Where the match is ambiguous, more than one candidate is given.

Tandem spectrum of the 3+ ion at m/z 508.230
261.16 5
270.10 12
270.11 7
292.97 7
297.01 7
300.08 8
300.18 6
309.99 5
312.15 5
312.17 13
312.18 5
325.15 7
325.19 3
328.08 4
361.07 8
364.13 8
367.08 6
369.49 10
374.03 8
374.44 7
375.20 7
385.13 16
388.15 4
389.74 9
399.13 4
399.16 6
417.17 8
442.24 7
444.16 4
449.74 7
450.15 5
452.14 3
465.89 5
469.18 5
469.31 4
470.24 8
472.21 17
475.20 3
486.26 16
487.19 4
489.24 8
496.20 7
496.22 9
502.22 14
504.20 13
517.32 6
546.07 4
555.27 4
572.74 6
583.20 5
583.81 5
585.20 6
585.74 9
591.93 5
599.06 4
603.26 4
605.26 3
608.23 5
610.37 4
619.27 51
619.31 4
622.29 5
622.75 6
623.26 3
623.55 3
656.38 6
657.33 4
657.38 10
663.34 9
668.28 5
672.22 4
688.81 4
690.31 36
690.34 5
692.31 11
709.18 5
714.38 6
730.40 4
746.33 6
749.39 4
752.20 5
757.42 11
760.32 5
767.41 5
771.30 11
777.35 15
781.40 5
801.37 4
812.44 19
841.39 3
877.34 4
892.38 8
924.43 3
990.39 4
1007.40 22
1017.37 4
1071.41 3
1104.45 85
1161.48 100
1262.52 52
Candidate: FITGPDDSAFC[Carbamidomethyl]HR
Posterior probability: 99%
Other contenders: none found
PTMs: carbamidomethylation on C11
Formula: C66H95N19O21S
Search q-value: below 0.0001
Stretches of unproven order: F1-I2, H12-R13
Explained peaks: 312.17 y2, 472.21 y3, 619.27 y4, 690.31 y5, 777.35 y6, 892.38 y7, 1007.40 y8, 504.20 y8++, 1104.45 y9, 1161.48 y10, 1262.52 y11, 261.16 b2, 746.33 b7, 760.32 y6-NH3, 572.74 y10-NH3++, 622.75 y11-H2O++, 502.22 parent-H2O+++, 270.11 int(GPD), 385.13 int(GPDD)

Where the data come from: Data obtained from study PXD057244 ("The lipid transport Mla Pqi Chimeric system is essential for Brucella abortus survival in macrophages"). The biological source of the sample is Brucella abortus. Sample details: material: cell lysate; extract: Strep-tag affinity pull-down of MpcA (MagStrep XT beads). The proteins underwent trypsin digestion. Measured on timsTOF Pro.